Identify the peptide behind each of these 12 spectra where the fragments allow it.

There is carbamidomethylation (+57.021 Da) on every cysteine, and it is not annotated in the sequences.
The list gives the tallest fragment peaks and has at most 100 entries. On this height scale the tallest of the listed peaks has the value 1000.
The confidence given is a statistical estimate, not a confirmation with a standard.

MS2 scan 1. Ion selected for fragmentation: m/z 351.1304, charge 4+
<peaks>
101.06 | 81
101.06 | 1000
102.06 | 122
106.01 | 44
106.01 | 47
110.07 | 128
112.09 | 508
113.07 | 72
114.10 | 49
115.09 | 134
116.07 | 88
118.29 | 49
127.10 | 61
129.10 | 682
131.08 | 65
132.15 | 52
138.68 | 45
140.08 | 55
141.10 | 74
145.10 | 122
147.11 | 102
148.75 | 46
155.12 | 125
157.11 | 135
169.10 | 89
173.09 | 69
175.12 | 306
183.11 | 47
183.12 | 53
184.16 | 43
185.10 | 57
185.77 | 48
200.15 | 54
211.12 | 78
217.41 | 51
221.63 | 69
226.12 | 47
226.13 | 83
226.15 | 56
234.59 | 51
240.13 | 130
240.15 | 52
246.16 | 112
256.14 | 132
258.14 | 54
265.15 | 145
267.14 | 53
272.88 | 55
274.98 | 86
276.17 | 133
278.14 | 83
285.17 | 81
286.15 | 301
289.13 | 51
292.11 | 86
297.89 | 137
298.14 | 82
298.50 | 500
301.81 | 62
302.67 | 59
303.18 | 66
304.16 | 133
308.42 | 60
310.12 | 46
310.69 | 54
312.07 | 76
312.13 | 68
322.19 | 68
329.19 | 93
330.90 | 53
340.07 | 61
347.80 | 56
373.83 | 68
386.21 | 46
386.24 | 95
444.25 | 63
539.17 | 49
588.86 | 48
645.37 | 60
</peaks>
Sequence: unassigned

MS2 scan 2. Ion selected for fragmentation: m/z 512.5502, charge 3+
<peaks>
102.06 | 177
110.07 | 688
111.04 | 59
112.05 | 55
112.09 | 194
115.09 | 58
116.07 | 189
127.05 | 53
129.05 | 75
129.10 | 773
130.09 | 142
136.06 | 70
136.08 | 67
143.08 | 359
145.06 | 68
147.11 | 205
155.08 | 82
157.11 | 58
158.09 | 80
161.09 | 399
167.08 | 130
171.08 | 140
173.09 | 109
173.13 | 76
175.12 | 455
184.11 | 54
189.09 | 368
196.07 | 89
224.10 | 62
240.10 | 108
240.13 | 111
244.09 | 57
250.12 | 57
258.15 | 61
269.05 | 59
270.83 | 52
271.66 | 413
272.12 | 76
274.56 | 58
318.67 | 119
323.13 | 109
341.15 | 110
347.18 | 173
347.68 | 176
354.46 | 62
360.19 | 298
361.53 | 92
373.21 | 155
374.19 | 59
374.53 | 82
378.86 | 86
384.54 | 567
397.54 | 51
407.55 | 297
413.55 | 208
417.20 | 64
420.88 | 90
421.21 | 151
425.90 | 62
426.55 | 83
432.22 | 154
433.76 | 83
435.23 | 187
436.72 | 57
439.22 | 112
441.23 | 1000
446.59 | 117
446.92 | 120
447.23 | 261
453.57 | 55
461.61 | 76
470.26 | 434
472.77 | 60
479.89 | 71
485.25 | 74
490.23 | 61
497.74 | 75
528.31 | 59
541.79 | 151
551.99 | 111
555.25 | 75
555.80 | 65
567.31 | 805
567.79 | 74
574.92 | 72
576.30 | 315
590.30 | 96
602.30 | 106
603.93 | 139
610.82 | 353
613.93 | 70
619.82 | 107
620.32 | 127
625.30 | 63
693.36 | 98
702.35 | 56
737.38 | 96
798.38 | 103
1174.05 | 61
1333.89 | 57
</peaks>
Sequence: not identified

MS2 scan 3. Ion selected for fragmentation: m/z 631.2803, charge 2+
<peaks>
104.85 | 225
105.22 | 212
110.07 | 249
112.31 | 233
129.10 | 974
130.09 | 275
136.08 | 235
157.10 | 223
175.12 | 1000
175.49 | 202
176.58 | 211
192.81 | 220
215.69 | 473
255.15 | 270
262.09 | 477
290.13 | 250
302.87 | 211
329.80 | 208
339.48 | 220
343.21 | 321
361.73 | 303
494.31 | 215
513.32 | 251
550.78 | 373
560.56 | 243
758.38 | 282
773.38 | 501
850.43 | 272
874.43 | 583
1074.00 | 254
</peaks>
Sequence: unknown

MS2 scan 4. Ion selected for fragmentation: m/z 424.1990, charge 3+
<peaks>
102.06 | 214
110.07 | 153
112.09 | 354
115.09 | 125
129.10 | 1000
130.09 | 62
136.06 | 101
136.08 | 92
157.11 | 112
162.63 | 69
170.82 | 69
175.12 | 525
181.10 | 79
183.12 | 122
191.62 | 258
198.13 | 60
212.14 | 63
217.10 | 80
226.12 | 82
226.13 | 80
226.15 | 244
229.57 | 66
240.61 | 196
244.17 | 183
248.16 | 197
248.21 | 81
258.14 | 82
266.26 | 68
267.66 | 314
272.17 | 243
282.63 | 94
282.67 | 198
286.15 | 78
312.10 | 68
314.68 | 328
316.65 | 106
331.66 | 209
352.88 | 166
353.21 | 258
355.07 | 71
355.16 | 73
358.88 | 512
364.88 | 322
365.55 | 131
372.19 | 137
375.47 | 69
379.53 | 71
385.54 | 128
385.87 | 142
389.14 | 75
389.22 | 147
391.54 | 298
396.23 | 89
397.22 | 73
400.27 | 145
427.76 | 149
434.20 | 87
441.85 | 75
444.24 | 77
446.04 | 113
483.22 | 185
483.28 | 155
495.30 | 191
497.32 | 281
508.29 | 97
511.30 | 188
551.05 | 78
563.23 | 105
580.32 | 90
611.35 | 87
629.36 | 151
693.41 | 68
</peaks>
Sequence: none found

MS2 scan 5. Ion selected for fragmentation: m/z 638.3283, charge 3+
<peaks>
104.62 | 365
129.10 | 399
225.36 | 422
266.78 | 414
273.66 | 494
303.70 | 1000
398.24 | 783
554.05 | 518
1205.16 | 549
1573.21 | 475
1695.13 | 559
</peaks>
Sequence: no reliable match

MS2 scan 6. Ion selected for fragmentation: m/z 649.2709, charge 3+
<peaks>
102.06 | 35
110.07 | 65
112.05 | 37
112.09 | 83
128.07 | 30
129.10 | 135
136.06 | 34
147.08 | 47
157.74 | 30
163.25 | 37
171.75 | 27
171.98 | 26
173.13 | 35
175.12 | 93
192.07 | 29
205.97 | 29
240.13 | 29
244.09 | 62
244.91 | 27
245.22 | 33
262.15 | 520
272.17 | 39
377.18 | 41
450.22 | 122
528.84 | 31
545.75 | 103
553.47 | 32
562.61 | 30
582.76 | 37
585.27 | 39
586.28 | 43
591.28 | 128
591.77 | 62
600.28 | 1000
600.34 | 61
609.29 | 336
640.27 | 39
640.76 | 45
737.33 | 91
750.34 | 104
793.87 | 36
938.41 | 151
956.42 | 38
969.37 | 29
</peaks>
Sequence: no confident match

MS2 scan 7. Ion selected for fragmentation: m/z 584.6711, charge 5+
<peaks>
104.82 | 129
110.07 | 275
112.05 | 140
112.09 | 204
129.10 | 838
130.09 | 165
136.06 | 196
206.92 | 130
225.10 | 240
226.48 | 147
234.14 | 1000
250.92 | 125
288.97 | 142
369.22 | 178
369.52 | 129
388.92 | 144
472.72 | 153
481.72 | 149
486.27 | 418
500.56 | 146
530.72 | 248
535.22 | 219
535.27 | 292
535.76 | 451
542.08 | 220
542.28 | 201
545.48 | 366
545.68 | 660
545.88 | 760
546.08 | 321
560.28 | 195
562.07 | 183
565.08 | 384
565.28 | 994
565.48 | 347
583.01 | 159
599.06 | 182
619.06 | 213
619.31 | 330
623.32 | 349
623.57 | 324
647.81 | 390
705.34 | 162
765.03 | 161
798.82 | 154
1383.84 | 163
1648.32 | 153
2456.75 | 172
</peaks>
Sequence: unknown

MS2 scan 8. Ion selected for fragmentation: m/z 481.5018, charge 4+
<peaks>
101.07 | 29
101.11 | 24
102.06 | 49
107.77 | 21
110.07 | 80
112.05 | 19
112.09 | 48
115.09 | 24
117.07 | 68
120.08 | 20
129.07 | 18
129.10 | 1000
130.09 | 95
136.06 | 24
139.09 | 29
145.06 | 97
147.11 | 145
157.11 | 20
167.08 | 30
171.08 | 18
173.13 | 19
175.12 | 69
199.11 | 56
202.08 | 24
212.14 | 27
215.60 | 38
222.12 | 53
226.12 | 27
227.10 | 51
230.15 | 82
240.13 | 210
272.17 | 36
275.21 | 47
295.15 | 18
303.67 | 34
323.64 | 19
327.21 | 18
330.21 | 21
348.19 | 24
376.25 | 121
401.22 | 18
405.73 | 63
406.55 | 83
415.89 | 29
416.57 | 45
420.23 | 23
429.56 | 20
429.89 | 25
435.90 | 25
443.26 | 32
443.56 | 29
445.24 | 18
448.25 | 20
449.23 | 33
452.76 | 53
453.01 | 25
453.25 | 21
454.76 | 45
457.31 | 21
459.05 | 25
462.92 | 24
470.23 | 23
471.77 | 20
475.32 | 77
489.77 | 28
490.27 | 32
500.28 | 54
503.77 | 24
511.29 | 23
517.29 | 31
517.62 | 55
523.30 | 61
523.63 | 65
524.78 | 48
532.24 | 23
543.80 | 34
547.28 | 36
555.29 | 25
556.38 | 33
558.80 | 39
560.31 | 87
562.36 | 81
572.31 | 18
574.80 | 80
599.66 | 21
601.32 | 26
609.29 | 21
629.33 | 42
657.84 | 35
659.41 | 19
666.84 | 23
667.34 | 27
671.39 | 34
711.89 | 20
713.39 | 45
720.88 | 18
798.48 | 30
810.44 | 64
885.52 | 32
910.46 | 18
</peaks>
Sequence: no reliable match

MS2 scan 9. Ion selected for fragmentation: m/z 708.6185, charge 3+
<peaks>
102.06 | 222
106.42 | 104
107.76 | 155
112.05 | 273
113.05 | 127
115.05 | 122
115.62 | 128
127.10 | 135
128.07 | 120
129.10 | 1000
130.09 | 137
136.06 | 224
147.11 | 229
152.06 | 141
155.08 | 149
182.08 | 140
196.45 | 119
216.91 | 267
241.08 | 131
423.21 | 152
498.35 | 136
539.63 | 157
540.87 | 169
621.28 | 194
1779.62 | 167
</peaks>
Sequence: no confident match

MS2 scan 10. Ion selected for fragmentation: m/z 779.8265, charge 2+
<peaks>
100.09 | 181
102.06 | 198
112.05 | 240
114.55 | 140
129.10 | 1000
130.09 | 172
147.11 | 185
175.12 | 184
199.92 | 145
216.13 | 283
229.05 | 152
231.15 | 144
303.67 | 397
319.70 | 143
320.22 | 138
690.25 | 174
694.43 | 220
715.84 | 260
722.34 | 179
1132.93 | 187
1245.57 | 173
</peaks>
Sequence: not identified

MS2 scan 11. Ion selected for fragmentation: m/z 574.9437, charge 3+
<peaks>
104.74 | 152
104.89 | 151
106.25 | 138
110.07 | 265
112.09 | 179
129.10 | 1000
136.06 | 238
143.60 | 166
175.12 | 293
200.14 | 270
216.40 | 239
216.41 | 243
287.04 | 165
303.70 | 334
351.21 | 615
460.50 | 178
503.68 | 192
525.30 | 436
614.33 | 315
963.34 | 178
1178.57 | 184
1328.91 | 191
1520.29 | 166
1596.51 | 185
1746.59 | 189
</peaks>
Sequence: unassigned

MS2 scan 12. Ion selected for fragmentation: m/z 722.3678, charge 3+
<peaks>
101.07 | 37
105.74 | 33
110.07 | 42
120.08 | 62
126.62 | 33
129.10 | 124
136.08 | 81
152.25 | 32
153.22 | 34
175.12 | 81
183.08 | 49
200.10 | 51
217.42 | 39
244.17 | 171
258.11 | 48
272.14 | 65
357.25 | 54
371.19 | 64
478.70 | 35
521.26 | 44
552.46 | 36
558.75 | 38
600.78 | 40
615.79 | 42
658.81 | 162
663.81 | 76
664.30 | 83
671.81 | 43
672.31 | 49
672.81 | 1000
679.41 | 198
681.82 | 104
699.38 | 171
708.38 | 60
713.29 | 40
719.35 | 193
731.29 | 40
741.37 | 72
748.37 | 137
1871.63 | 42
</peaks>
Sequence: no peptide assigned

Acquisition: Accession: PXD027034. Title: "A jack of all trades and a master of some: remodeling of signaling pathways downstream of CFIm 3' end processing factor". Sample organism: Homo sapiens. The mass spectrometer used for acquisition was Q Exactive HF.